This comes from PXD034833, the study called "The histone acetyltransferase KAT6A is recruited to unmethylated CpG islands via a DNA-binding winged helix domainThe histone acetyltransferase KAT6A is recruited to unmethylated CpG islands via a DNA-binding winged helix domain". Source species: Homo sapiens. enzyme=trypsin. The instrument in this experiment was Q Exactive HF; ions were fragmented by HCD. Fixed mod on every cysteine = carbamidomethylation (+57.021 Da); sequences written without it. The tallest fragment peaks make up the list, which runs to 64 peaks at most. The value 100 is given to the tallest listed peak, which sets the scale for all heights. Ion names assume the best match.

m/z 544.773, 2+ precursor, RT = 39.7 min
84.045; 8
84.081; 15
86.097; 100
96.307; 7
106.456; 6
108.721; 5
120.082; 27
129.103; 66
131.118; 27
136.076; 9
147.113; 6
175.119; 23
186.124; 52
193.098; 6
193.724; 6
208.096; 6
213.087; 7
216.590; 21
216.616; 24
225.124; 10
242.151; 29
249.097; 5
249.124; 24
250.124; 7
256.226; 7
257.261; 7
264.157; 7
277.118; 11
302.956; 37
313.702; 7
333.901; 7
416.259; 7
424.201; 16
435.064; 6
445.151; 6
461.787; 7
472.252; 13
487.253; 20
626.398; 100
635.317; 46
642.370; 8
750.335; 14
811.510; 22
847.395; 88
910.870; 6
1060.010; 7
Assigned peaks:
175.119 y1 +R
472.252 y4 +PAE
635.317 y5 +Y
750.335 y6 +D
847.395 y7 +P
424.201 y7++
242.151 b2 +IQ
225.124 b2-NH3
84.045 immonium E-H2O
86.097 immonium L/I
136.076 immonium Y
Peptide candidates:
1. IQPDYPAER	0.99
Formula: C48H73N13O16
Calculated monoisotopic mass: 1087.5298 Da
Share of listed intensity explained: 38%
Protein: Histone deacetylase complex subunit SAP130 (SAP130, Q9H0E3)
Position in protein: 445-453
Measured neutral mass: 1087.531 Da
Order not shown by the fragments: I1-Q2, P6-E8